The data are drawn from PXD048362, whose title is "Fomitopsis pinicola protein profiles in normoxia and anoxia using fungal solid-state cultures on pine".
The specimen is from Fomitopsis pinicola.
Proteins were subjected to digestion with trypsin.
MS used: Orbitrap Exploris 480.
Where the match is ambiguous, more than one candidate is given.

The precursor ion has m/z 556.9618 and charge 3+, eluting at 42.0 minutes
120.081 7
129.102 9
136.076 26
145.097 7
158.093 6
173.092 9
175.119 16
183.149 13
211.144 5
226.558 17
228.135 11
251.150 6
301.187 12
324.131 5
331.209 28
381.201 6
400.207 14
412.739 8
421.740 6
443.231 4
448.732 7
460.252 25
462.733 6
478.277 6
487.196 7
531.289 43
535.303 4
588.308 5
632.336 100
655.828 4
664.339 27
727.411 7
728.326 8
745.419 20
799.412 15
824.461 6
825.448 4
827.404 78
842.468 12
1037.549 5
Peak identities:
mz,ion
175.119,y1
331.209,y3
460.252,y4
531.289,y5
632.336,y6
745.419,y7
842.468,y8
421.740,y8++
228.135,b2
478.277,b4
535.303,b5
664.339,b6
827.404,b7
462.733,b8++
1037.549,b9
158.093,y1-NH3
727.411,y7-H2O
824.461,y8-H2O
825.448,y8-NH3
412.739,y8-H2O++
655.828,y12-H2O++
799.412,a7
145.097,internal-TA-CO
173.092,internal-TA
183.149,internal-PL-CO
211.144,internal-PL
251.150,internal-IH
324.131,internal-HGE
487.196,internal-HGEY
136.076,Y immonium
Match: VQIHGEYPLTAEGVR (prob. 0.99)
Molecular formula: C74H117N21O23 | Calculated mass: 1667.8631 Da | Mass error: +0.3 ppm | Cleavages seen: 11 of 14 | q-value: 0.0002 | Source protein: Probable quinone oxidoreductase (FOMPIDRAFT_120340, S8DXX7) | Location: 309-323